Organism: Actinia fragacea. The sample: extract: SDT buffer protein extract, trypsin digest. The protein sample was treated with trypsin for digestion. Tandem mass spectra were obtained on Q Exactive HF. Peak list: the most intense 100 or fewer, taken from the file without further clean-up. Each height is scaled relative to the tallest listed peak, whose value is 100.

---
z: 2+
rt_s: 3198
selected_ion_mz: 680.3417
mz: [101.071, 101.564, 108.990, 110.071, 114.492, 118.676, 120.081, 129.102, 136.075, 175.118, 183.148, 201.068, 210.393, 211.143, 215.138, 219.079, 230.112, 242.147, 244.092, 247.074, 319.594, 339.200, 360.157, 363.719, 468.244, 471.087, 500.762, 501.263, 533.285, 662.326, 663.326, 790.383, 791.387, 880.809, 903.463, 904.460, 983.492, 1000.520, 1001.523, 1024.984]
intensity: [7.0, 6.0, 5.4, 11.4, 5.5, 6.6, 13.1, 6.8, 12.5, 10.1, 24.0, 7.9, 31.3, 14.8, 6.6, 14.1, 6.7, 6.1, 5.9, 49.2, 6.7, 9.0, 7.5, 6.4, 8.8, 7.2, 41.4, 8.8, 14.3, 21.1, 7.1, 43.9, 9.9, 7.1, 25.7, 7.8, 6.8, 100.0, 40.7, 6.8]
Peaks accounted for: immonium Q (101.07), y1 (175.12), int IP-CO (183.15), int IP (211.14), a2 (219.08), int LQ (242.15), b2 (247.07), int PLQ (339.20), b3 (360.16), int PLQE (468.24), y8++ (500.76), y8++ isotope (501.26), y4 (533.29), y5 (662.33), y5 isotope (663.33), y6 (790.38), y6 isotope (791.39), y7 (903.46), y7 isotope (904.46), y8-NH3 (983.49), y8 (1000.52), y8 isotope (1001.52)
Candidate: MDIPLQEVC(cam)VR (0.99)
Modified residues: carbamidomethylation on C9 | Calculated monoisotopic mass: 1358.6686 Da | Observed mass: 1358.669 Da | Order taken from the database: M1-D2, V8-V10